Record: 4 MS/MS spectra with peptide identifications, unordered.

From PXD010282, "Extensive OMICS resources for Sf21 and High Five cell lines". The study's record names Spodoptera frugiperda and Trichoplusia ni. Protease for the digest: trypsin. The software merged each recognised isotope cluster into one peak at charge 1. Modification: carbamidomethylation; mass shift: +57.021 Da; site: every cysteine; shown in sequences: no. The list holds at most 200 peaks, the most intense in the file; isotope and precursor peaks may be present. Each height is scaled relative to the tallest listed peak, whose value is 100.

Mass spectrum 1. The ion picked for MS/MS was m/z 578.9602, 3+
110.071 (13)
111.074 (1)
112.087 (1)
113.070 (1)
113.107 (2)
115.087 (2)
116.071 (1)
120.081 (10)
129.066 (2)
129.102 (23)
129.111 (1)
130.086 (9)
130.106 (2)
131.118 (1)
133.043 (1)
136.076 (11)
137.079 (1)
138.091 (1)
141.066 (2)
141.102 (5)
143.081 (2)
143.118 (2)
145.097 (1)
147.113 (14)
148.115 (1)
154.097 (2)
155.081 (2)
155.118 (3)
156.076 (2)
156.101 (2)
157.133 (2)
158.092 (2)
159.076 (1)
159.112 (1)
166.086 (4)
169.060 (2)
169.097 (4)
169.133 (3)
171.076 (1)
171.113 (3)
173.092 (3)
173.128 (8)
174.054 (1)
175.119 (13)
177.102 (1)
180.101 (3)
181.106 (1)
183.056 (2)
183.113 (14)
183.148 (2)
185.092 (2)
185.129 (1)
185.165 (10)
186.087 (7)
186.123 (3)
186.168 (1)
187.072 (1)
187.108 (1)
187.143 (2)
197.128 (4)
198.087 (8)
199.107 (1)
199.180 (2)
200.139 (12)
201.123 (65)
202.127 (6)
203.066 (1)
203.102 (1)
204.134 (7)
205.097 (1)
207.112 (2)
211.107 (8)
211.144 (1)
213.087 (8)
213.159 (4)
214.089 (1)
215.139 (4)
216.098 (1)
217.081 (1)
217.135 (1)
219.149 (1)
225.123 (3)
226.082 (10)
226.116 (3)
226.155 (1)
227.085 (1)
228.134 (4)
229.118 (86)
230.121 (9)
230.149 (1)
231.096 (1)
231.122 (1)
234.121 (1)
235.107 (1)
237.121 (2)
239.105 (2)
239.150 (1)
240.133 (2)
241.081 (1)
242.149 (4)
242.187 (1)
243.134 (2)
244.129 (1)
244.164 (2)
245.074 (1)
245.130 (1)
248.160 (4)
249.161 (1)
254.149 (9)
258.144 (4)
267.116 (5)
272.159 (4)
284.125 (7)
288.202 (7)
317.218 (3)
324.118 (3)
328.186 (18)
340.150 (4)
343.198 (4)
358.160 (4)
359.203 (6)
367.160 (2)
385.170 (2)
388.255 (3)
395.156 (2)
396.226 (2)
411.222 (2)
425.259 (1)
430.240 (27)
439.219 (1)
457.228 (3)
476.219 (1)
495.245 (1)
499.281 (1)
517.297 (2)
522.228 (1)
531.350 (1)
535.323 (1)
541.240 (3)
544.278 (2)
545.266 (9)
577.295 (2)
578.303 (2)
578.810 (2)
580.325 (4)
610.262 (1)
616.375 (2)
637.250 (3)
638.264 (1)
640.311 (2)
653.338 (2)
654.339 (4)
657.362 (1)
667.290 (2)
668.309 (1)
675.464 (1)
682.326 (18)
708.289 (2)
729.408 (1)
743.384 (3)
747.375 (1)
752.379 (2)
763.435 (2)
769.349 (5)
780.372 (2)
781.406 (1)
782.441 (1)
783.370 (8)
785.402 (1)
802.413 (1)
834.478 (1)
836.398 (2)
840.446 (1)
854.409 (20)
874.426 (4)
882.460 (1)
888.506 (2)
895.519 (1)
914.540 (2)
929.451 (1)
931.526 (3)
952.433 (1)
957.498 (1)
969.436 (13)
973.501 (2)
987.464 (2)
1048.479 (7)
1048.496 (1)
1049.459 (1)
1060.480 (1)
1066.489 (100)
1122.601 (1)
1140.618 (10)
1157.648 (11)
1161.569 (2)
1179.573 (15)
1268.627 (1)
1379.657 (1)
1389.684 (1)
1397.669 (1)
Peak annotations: y1 +R (175.119), y3 +PS (359.203), y4 +A (430.240), y5 +D (545.266), y6 +H (682.326), y7 +T (783.370), y8 +A (854.409), y9 +D (969.436), y10 +P (1066.489), y11 +L (1179.573), b2 +VE (229.118), b3 +V (328.186), b4 +E (457.228), y1-NH3 (158.092), y4-NH3^2 (207.112), y8-H2O (836.398), y9-H2O^2 (476.219), y10-H2O (1048.479), y10-NH3 (1049.459), y11-H2O (1161.569), y13-H2O (1389.684), b2-H2O (211.107), b4-H2O (439.219), a2 (201.123), internal AP-CO (141.102), internal AT-CO (145.097), internal AT-H2O (155.081), internal DA-CO (159.076), internal AP (169.097), internal AT (173.092), internal LP-CO (183.148), internal PS (185.092), internal VL-CO (185.165), internal DA (187.072), internal LP (211.144), internal PD (213.087), internal VL (213.159), internal PDA (284.125), internal EVE-H2O (340.150), internal EVE (358.160), internal PDAT (385.170), internal PDATH (522.228), immonium H (110.071), immonium R-NH3 (112.087), immonium R (129.111), immonium H M+1 (111.074), internal VL-CO M+1 (186.168), a2 M+1 (202.127), internal PD M+1 (214.089), b2 M+1 (230.121)
Plausible peptides:
#1 VEVEVLPDATHDAPSR | 99%
PTMs: none
Theoretical neutral mass: 1733.8584 Da
Intensity explained: 56%
Residues whose order the peaks leave open: V1-E2, P14-S15

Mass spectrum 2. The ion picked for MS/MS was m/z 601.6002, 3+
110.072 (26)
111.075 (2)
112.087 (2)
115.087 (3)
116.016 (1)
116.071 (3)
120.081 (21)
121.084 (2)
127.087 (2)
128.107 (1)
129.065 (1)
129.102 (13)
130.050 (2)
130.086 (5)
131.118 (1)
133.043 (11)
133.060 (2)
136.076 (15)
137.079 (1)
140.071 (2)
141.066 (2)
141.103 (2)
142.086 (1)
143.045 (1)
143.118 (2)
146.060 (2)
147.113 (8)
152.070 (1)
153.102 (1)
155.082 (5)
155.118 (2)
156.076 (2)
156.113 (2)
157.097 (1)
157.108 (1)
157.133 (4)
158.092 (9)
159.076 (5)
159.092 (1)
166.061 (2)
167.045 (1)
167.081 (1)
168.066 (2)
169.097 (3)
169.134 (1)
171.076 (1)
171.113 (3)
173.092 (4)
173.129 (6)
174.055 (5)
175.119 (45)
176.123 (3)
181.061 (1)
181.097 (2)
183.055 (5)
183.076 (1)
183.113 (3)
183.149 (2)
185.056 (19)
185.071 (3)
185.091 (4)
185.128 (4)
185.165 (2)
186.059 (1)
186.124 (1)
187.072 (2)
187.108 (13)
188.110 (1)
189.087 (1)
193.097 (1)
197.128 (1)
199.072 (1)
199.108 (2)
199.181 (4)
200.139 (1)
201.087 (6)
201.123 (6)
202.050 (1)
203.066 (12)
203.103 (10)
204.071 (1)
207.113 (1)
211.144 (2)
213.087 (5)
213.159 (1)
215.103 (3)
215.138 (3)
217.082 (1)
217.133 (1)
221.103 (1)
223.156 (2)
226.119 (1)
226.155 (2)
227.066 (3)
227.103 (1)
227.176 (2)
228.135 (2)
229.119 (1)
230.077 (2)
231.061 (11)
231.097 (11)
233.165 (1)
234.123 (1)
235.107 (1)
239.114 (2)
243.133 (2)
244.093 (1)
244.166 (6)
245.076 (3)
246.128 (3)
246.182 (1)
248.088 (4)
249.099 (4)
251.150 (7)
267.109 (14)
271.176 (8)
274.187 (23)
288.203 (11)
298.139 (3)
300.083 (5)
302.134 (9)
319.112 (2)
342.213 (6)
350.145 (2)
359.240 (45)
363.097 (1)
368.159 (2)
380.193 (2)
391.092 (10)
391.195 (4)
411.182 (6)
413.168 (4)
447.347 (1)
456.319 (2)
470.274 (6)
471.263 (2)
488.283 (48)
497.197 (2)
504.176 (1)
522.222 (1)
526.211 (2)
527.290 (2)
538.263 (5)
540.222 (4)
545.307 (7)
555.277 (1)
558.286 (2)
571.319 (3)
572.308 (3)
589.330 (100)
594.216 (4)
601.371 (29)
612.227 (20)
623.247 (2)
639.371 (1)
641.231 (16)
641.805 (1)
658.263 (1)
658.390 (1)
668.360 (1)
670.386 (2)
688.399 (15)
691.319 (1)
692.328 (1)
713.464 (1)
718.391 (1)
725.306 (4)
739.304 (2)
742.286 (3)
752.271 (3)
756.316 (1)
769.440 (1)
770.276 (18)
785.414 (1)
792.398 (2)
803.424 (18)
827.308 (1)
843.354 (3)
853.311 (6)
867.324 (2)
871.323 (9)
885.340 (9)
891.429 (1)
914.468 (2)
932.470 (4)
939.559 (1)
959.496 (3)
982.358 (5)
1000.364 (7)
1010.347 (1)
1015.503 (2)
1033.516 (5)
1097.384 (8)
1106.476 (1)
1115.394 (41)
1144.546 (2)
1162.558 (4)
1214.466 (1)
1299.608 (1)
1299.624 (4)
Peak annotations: y1 +R (175.119), y2 +L (288.203), y3 +A (359.240), y4 +E (488.283), y5 +T (589.330), y6 +V (688.399), y7 +D (803.424), y8 +E (932.470), y9 +T (1033.516), y10 +E (1162.558), y11 +H (1299.624), b2 +DD (231.061), b3 +C (391.092), b4 +L (504.176), b5 +H (641.231), b6 +E (770.276), b7 +T (871.323), b8 +E (1000.364), b9 +D (1115.394), b10 +V (1214.466), b11^2 +T (658.263), y1-H2O (157.108), y1-NH3 (158.092), y2-NH3 (271.176), y3-NH3 (342.213), y4-H2O (470.274), y5-H2O (571.319), y5-NH3 (572.308), y6-H2O (670.386), y7-H2O (785.414), y9-H2O (1015.503), y10-H2O (1144.546), y11-NH3^2 (641.805), b6-H2O (752.271), b7-H2O (853.311), b8-H2O (982.358), b9-H2O (1097.384), a2 (203.066), a3 (363.097), a6 (742.286), internal AL-CO (157.133), internal EA-CO (173.092), internal VT-CO (173.129), internal EA-H2O (183.076), internal VT-H2O (183.113), internal AL (185.128), internal DV-CO (187.108), internal EA (201.087), internal VT (201.123), internal ET-CO (203.103), internal ET-H2O (213.087), internal DV (215.103), internal ED-CO (217.082), internal LH-CO (223.156), internal ED-H2O (227.066), internal ET (231.097), internal HE-CO (239.114), internal ED (245.076), internal HE-H2O (249.099), internal LH (251.150), internal HE (267.109), internal TEA (302.134), internal HET-H2O (350.145), internal HET (368.159), internal LHE (380.193), internal CLH (411.182), internal HETE (497.197), internal DCLH (526.211), internal CLHE (540.222), immonium H (110.072), immonium R-NH3 (112.087), immonium C(cam) (133.043), immonium H M+1 (111.075), y1 M+1 (176.123), internal DV-CO M+1 (188.110), a2 M+1 (204.071)
Plausible peptides:
#1 DDCLHETEDVTEALR | 99%
PTMs: only the fixed ones
Theoretical neutral mass: 1801.7789 Da
Intensity explained: 63%
Residues whose order the peaks leave open: none

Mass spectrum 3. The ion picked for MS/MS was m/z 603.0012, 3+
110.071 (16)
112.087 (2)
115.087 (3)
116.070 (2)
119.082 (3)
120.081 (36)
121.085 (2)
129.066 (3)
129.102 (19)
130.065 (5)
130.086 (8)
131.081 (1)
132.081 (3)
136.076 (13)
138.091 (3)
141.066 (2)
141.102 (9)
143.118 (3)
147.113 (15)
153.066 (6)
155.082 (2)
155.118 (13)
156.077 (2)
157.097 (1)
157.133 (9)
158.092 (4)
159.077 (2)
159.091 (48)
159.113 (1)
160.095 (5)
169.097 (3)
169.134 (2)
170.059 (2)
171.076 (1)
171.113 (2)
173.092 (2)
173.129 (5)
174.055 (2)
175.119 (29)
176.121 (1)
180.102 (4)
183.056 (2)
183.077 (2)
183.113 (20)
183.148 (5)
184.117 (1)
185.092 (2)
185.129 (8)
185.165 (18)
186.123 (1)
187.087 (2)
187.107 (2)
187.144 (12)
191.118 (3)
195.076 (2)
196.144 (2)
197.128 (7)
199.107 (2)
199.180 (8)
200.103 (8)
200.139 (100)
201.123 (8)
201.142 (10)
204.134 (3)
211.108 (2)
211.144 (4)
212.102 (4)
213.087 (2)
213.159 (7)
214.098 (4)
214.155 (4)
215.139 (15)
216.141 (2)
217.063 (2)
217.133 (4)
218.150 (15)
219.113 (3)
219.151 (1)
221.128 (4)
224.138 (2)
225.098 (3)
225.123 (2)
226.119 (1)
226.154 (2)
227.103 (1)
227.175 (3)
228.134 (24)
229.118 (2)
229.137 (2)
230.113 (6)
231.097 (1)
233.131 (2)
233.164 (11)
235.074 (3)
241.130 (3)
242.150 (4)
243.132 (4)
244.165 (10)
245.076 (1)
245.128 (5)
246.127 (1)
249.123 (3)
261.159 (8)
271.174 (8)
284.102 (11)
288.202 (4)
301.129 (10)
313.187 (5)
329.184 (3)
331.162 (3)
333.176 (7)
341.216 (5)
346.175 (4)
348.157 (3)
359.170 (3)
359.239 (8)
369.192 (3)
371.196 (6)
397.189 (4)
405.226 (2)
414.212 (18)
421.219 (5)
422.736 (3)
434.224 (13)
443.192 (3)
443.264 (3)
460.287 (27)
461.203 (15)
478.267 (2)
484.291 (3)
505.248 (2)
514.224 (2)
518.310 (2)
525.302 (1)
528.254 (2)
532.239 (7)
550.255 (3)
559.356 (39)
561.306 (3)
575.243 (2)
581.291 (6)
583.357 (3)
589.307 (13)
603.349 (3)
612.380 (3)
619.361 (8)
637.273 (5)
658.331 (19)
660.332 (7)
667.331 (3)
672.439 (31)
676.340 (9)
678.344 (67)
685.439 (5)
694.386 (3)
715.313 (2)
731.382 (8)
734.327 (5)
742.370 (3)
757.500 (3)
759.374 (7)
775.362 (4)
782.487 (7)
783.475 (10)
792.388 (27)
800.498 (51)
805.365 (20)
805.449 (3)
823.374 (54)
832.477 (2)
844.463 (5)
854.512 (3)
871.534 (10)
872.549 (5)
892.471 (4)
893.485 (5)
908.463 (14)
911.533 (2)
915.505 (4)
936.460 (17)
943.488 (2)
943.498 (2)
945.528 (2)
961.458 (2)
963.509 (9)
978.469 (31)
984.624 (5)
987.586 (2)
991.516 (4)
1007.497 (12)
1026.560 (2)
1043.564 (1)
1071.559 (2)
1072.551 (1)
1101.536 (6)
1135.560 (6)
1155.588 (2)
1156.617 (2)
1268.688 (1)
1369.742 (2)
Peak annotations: y1 +R (175.119), y2 +I (288.202), y3 +A (359.239), y4 +T (460.287), y5 +V (559.356), y6 +L (672.439), y7 +Q (800.498), y8 +A (871.534), y9 +L (984.624), b3 +TRY (421.219), b5 +PA (589.307), b6 +S (676.340), b7 +M[Oxidation] (823.374), b8 +L (936.460), b9 +A (1007.497), b10 +Q (1135.560), y1-NH3 (158.092), y2-NH3 (271.174), y4-NH3 (443.264), y7-H2O (782.487), y7-NH3 (783.475), y8-NH3 (854.512), y13-NH3 (1369.742), y15-H2O^2 (844.463), b2-NH3 (241.130), b6-H2O (658.331), b7-CH4SO (759.374), b7-H2O (805.365), b9-CH4SO (943.498), b10-CH4SO (1071.559), a8 (908.463), internal LAQ (313.187), internal QLV (341.216), internal SM[Oxidation]L (348.157), immonium R-NH3 (112.087), immonium Y (136.076), y1 M+1 (176.121)
Plausible peptides:
#1 TRYPASM[Oxidation]LAQLVTAIR | 99%
PTMs: oxidation on M7
Theoretical neutral mass: 1805.9822 Da
Intensity explained: 30%
Residues whose order the peaks leave open: T1-Y3, P4-A5

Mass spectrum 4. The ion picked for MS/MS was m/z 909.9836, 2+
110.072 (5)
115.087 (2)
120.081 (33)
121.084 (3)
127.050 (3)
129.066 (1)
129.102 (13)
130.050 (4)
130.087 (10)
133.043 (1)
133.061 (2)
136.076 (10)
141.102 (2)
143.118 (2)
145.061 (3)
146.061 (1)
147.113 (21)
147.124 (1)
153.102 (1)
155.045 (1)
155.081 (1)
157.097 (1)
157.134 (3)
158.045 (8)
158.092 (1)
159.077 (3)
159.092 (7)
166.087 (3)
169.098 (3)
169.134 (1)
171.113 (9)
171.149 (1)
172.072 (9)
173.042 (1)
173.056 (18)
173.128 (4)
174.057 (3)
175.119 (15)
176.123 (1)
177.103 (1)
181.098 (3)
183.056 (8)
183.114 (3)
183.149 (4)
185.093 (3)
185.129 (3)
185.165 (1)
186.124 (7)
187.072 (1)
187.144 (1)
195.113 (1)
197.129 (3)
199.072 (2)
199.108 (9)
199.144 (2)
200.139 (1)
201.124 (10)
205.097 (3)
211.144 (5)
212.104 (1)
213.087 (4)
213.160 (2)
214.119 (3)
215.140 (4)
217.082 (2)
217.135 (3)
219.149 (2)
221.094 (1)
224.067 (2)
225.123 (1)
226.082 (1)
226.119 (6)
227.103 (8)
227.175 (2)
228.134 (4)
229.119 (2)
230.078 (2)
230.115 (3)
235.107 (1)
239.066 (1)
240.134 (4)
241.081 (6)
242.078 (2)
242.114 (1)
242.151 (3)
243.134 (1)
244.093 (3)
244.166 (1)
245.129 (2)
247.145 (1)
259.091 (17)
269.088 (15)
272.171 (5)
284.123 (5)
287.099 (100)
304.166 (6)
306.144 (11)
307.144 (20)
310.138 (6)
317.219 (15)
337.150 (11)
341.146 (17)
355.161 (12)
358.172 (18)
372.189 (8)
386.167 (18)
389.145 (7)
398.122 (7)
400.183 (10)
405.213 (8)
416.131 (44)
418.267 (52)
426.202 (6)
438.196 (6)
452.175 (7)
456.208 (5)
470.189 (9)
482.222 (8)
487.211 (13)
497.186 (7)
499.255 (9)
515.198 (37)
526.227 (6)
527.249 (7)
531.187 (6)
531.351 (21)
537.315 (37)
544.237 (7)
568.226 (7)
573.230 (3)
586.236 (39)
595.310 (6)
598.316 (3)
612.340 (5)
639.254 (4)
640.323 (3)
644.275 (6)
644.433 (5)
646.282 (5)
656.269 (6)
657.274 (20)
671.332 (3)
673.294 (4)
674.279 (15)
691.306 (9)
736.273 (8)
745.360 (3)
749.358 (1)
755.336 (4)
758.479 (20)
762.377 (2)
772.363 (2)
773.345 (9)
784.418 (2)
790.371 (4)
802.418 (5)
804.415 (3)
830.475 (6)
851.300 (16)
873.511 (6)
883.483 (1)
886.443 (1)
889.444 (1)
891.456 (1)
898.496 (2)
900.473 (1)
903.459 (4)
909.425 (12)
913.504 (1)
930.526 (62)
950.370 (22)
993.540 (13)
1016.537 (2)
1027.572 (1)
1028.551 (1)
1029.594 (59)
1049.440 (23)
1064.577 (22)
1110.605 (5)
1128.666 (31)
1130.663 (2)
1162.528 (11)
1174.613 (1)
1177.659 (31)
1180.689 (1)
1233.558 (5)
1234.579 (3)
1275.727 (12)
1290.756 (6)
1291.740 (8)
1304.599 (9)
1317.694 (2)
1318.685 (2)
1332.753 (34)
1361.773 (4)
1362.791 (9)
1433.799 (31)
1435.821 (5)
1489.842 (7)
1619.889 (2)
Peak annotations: y1 +K (147.113), y3 +GL (317.219), y4 +T (418.267), y5 +I (531.351), y6 +L (644.433), y7 +N (758.479), y8 +D (873.511), y9 +G (930.526), y10 +V (1029.594), y11 +V (1128.666), y12 +F (1275.727), y13 +G (1332.753), y14 +T (1433.799), b2 +DG (173.056), b3 +N (287.099), b4 +V (386.167), b5 +T (487.211), b6 +G (544.237), b7 +F (691.306), b8 +V (790.371), b9 +V (889.444), y1-H2O (129.102), y1-NH3 (130.087), y9-NH3 (913.504), b2-H2O (155.045), b3-H2O (269.088), b5-NH3 (470.189), b6-H2O (526.227), b7-H2O (673.294), b7-NH3 (674.279), b8-H2O (772.363), b8-NH3 (773.345), a2 (145.061), a4 (358.172), a8 (762.377), internal GL-CO (143.118), internal VG (157.097), internal TG (159.077), internal GL (171.113), internal VV-CO (171.149), internal GN (172.072), internal VT-CO (173.128), internal GF-CO (177.103), internal VT-H2O (183.114), internal NV-CO (186.124), internal IT-CO (187.144), internal IT-H2O (197.129), internal VV (199.144), internal NL-CO (200.139), internal VT (201.124), internal GF (205.097), internal NV (214.119), internal IT (215.140), internal FV-CO (219.149), internal LI (227.175), internal NL (228.134), internal DN (230.078), internal FV (247.145), internal GFV (304.166), internal TGF (306.144), internal GNVT (372.189), internal GDNL (400.183), internal VTGF (405.213), immonium F (120.081), immonium F M+1 (121.084), b2 M+1 (174.057)
Plausible peptides:
#1 DGNVTGFVVGDNLITGLK | 99%
PTMs: none
Theoretical neutral mass: 1817.9523 Da
Intensity explained: 49%
Residues whose order the peaks leave open: D1-G2, G16-L17